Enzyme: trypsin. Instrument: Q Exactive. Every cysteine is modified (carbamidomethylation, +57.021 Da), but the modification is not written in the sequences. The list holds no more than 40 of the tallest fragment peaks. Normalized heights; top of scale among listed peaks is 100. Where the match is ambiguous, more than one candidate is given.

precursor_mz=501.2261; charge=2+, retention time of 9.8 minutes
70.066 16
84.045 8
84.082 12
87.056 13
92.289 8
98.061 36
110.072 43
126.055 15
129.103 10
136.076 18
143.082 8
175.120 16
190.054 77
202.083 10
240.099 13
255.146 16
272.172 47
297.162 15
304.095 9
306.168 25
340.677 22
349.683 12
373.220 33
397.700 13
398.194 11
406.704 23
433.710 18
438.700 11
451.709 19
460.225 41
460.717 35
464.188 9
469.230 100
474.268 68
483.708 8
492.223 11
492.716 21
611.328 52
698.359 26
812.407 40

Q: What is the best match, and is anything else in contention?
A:
1) [Acetyl]-M[Oxidation]NSHTTPR (0.99)

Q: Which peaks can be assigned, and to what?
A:
469.230: precursor-64^2
190.054: b1
474.268: y4
611.328: y5
272.172: y2
110.072: H immonium
812.407: y7
373.220: y3
698.359: y6
306.168: y5^2
406.704: y7^2
340.677: y6-18^2
492.716: precursor-17^2
255.146: y2-17
175.120: y1
70.066: P immonium
297.162: y5-18^2
397.700: y7-18^2
240.099: b2-64
87.056: N immonium
349.683: y6^2
492.223: precursor-18^2
398.194: y7-17^2
202.083: internal NS
464.188: b4-64
304.095: b2

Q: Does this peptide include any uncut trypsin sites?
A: None present.

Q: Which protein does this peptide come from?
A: EF-hand domain-containing protein (FUG_LOCUS651, A0A2H3FLF8, Gibberella zeae), residues 1 to 8.

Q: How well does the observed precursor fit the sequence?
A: The error is -2.0 ppm, given a calculated m/z of 501.2271.

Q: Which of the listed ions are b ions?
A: b1 and b2.